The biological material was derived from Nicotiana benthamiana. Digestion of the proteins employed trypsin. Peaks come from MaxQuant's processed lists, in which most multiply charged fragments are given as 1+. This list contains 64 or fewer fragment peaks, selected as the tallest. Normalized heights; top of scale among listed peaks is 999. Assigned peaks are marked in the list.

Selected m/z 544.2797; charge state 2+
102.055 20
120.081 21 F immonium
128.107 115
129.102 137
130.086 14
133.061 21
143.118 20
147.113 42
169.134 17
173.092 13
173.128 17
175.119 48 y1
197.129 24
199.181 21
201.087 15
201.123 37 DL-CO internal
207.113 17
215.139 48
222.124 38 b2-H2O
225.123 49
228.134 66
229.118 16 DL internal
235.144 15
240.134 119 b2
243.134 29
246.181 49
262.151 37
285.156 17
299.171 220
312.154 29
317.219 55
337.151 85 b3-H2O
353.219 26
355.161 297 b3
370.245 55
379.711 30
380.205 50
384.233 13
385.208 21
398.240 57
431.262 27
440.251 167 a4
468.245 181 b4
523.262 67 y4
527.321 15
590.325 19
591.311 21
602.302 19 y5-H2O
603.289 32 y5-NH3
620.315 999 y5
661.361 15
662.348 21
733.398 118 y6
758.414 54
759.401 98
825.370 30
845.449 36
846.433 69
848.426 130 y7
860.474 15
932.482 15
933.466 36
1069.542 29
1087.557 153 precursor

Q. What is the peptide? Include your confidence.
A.
#1 (pyro)-QKDLPSNFR (confidence 99%)

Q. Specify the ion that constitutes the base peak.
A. m/z 620.315 represents y5, namely the last 5 residues (PSNFR), charge 1+.